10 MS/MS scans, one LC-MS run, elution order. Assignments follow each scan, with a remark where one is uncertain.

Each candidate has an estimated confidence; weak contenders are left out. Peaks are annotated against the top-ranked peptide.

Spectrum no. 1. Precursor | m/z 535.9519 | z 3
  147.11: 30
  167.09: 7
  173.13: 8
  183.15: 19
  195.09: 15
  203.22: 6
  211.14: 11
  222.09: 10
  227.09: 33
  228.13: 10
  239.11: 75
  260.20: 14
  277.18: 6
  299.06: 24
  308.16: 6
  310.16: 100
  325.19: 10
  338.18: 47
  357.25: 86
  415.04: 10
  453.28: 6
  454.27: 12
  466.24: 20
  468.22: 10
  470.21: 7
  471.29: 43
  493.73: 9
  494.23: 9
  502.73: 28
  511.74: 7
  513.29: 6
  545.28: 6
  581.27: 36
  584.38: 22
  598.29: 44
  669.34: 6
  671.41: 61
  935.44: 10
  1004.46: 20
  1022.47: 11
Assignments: y1 147.11, y2 260.20, y3 357.25, y4 471.29, y5 584.38, y6 671.41, y7^2+ 513.29, b2 239.11, b3 338.18, b4 466.24, b5 581.27, b6 935.44, b6^2+ 468.22, b7 1022.47, b7^2+ 511.74, y4-H2O 453.28, y4-NH3 454.27, b7-H2O 1004.46, b7-H2O^2+ 502.73, internal PL-CO 183.15, internal PL 211.14, internal VQ 228.13, internal INP 325.19, internal DK[+226.0776] 470.21, internal K[+226.0776]SIN 669.34
Proposed sequence: THVQDK[+226.0776]SINPLK
Estimated probability: 0.90
Modifications: biotinylation on K6
Taxon: Drosophila melanogaster
Observed mass: 1604.834 Da

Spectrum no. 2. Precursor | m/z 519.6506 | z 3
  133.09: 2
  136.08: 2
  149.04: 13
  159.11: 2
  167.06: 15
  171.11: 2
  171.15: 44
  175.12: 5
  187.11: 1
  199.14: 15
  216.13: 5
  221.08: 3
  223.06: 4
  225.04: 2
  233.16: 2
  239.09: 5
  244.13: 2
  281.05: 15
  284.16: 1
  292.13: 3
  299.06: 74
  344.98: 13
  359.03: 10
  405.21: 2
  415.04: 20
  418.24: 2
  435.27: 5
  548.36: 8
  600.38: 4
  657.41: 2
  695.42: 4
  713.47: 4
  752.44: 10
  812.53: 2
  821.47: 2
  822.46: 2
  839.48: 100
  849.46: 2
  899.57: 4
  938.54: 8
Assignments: y5 600.38, y6 713.47, y7 812.53, y8 899.57, y12^2+ 657.41, b2 244.13, a2 216.13
Proposed sequence: [+57.0215]-SVLSTLSVLSIRPK
Estimated probability: 0.40
Other contenders: something else (0.60)
Observed mass: 1555.930 Da

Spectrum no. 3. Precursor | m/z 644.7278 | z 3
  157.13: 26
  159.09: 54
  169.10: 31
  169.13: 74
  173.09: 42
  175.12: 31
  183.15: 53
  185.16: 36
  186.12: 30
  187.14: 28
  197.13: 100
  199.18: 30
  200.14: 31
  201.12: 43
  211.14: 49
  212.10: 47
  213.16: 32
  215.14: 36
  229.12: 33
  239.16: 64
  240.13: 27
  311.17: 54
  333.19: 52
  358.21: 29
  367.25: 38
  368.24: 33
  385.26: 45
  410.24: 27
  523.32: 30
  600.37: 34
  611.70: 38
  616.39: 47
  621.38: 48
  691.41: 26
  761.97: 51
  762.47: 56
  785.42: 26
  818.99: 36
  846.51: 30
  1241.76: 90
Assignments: y2 333.19, y7 846.51, y10 1241.76, y10^2+ 621.38, y13^2+ 761.97, y14^2+ 818.99, y16^3+ 611.70, b2 197.13, b4 410.24, b7 691.41, a2 169.13, internal PVN 311.17, immonium W 159.09, y13^2+ M+1 762.47
Proposed sequence: VPVNPALPK[+57.0215]ISVTLIWK
Estimated probability: 0.40
Other contenders: something else (0.60)
Observed mass: 1931.162 Da

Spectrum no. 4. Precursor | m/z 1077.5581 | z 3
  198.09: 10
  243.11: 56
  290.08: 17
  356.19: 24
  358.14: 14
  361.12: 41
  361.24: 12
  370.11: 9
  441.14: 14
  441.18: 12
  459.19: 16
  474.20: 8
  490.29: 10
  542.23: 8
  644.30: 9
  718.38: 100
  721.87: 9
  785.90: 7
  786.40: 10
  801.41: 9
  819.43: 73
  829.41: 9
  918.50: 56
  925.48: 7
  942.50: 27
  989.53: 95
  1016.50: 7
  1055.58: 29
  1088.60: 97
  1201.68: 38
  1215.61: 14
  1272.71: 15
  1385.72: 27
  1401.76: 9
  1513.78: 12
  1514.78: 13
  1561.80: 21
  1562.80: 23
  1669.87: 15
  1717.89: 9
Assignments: y3 361.24, y4 490.29, y6 718.38, y7 819.43, y8 918.50, y9 989.53, y10 1088.60, y11 1201.68, y12 1272.71, y13 1401.76, y14 1561.80, y16 1717.89, b2 243.11, b3 356.19, b6 644.30, b8 829.41, b9 942.50, b10 1055.58, b11 1215.61, b13 1385.72, b14^2+ 721.87, b15 1513.78, b16^2+ 785.90, b17 1669.87, y7-H2O 801.41, internal C[+57.0215]E 290.08, internal PME 358.14, internal C[+57.0215]EA 361.12, internal TPME 459.19, internal C[+57.0215]EAI 474.20, b16^2+ M+1 786.40, b15 M+1 1514.78, y14 M+1 1562.80
Proposed sequence: [+57.0215]-GQLSNSGKLLC[+57.0215]GLGAGVC[+57.0215]EAIVAVTPMETIK
Estimated probability: 0.65
Other contenders: something else (0.35)
Observed mass: 3229.652 Da

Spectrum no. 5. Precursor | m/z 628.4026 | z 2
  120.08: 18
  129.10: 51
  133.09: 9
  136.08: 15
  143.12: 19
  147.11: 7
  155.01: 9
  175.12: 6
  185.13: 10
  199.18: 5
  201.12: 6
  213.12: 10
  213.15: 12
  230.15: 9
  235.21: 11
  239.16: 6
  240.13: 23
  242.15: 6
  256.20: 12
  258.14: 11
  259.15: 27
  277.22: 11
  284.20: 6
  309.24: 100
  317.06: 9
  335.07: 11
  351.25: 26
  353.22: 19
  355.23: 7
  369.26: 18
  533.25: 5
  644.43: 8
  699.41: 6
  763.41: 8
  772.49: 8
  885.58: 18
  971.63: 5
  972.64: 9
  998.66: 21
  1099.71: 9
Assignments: y1 147.11, y6 644.43, y7 772.49, y8 885.58, y9 998.66, y10 1099.71, b2 258.14, b2-H2O 240.13, b3-H2O 353.22, a1 129.10, a2 230.15, internal ILQ 355.23
Proposed sequence: [+57.0215]-VTILQLSALLK
Estimated probability: 0.80
Other contenders: something else (0.20)
Observed mass: 1254.791 Da

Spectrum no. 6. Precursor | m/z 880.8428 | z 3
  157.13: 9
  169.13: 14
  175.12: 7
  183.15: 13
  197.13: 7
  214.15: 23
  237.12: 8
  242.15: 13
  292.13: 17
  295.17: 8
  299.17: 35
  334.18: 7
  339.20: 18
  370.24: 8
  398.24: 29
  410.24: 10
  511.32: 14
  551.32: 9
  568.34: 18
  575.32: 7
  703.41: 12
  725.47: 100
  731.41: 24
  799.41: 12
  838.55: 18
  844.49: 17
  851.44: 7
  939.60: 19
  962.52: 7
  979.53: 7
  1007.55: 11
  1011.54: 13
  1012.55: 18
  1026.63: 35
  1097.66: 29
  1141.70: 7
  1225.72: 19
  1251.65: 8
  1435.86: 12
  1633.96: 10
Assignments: y1 175.12, y7 725.47, y8 838.55, y9 939.60, y10 1026.63, y11 1097.66, y12 1225.72, y14 1435.86, y16 1633.96, b2 242.15, b3 299.17, b4 398.24, b5 511.32, b6 568.34, b7 731.41, b8 844.49, b9 1007.55, a2 214.15, a4 370.24, a7 703.41, internal PV-CO 169.13, internal PV 197.13, internal LGY 334.18, internal PIQ 339.20, internal PIQA 410.24
Proposed sequence: [+57.0215]-AIGVLGYIYPTPIQASTIPVALLGR
Estimated probability: 0.75
Other contenders: something else (0.25)
Observed mass: 2639.507 Da

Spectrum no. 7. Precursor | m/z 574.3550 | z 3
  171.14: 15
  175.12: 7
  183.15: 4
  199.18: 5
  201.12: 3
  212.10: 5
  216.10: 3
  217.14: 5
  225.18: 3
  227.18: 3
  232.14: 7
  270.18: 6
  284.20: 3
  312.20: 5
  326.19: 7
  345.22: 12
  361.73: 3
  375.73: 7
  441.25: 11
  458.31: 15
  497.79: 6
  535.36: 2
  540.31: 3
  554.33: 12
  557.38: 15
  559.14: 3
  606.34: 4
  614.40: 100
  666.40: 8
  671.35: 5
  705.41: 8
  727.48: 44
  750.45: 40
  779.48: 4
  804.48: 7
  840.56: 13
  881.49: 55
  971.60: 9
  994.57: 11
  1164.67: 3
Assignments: y1 175.12, y2 232.14, y3 345.22, y4 458.31, y5 557.38, y6 614.40, y7 727.48, y8 840.56, y9 971.60, b2 216.10, b4 441.25, b5 554.33, b6^2+ 326.19, b7 750.45, b7^2+ 375.73, b8 881.49, b9 994.57, b9^2+ 497.79, b11 1164.67, internal IL-CO 199.18, internal IL 227.18, internal LGV 270.18, internal ILG 284.20
Proposed sequence: [+57.0215]-SAKPIPVMILGVLIGR
Estimated probability: 0.65
Other contenders: something else (0.35)
Observed mass: 1720.043 Da

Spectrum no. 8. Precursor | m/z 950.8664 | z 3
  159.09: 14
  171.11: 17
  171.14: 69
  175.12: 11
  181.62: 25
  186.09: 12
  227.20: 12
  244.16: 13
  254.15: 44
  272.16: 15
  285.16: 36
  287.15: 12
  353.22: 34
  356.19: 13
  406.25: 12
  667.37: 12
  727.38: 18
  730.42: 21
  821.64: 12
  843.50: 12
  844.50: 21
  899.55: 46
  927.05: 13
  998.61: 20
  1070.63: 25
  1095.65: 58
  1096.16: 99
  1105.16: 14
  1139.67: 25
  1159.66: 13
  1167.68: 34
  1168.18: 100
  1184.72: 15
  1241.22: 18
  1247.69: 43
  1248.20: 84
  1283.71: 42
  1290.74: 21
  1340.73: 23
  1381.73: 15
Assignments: y1 175.12, y6 730.42, y7 843.50, y9 1070.63, y16^2+ 927.05, y19^2+ 1096.16, y20^2+ 1139.67, y21^2+ 1168.18, y22^2+ 1248.20, y23^2+ 1283.71, y24^2+ 1340.73, b2 171.11, b3 285.16, b4 356.19, y21-NH3^2+ 1159.66, internal AN 186.09
Proposed sequence: VANAC[+57.0215]GSPLQTLRVQ[+0.9840]AINILQLISNR
Estimated probability: 0.55
Other contenders: VANAC[+57.0215]GSPLQTLRVQAINILQLISNR picked at isotope +1 (0.30); something else (0.15)
Taxon: Drosophila melanogaster
Observed mass: 2849.577 Da

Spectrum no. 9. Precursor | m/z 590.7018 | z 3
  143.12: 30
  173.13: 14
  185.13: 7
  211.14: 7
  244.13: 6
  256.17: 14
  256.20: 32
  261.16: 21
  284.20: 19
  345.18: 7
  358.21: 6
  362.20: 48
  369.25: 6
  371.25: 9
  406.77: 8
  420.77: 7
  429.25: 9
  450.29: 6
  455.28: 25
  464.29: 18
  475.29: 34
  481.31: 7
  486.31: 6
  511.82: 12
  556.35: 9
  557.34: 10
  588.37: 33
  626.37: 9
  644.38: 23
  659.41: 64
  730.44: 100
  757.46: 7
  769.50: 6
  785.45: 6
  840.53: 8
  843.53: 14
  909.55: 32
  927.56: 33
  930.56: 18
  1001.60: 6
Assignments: y2 261.16, y3 362.20, y4 475.29, y5 588.37, y6 659.41, y7 730.44, y8 843.53, y9 930.56, y10 1001.60, b2 284.20, b6 769.50, b7 840.53, b7^2+ 420.77, b8 927.56, b8^2+ 464.29, b10^2+ 556.35, y2-NH3 244.13, y3-NH3 345.18, b8-H2O 909.55, b8-H2O^2+ 455.28, b9-H2O^2+ 511.82, a1 143.12, a2 256.20, internal IA 185.13, internal PL 211.14, internal IAA 256.17, internal PLF 358.21, internal IAAL 369.25, internal PLFA 429.25, internal KPLF 486.31
Proposed sequence: [+57.0215]-ILKPLFASIAALITNK
Estimated probability: 0.60
Other contenders: something else (0.40)
Observed mass: 1769.084 Da

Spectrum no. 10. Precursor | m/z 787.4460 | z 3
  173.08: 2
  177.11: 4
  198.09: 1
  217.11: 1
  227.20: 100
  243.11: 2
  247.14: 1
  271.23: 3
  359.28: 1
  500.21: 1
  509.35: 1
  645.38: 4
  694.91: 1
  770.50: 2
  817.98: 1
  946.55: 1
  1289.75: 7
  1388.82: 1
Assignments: y9 946.55, y12 1289.75, y12^2+ 645.38, y13 1388.82, y13^2+ 694.91, y15^2+ 817.98, b2 243.11, b4 500.21
Proposed sequence: [+57.0215]-GQQELLFVVPFVAKILESSAK
Estimated probability: 0.35
Other contenders: something else (0.65)
Observed mass: 2359.316 Da

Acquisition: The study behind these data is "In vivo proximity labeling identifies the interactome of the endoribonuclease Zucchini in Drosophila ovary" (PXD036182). The sample derives from Drosophila melanogaster. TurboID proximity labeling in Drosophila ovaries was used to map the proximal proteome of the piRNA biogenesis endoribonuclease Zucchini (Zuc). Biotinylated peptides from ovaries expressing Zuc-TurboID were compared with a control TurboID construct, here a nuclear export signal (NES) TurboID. Conditions of this sample: material: ovary; genotype: transgenic Zucchini-TurboID; treatment: bait: Zucchini-TurboID; extract: streptavidin-enriched biotinylated peptides. The protein sample was treated with trypsin for digestion. Acquired on Orbitrap Eclipse with HCD.